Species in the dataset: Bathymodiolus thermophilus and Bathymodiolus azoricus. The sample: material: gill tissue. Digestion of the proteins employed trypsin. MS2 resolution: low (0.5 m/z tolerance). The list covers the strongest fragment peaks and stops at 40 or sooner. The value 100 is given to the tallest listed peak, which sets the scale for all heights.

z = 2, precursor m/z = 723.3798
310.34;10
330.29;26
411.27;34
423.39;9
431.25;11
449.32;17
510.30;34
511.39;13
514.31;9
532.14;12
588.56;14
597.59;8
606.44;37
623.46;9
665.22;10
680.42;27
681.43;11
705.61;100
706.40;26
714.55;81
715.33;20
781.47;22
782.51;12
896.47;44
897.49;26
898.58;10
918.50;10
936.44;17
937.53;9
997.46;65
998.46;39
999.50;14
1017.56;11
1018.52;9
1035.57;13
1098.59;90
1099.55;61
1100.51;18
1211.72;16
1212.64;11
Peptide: FSITTDTGIVTYK
Confidence: 0.99
Calculated monoisotopic mass: 1444.7450 Da
Explained intensity: 75%
Order not fixed by the main ion series: F1-S2, Y12-K13
Peak annotations: [(310.34, "y2"), (330.29, "b3-H2O"), (411.27, "y3"), (431.25, "b4-H2O"), (449.32, "b4"), (510.30, "y4"), (511.39, "y4 M+1"), (606.44, "y11^2+"), (623.46, "y5"), (665.22, "b6"), (680.42, "y6"), (681.43, "y6 M+1"), (714.55, "precursor-H2O^2+"), (781.47, "y7"), (782.51, "y7 M+1"), (896.47, "y8"), (897.49, "y8 M+1"), (918.50, "b9-H2O"), (936.44, "b9"), (937.53, "b9 M+1"), (997.46, "y9"), (998.46, "y9 M+1"), (1017.56, "b10-H2O"), (1035.57, "b10"), (1098.59, "y10"), (1099.55, "y10 M+1"), (1211.72, "y11"), (1212.64, "y11 M+1")]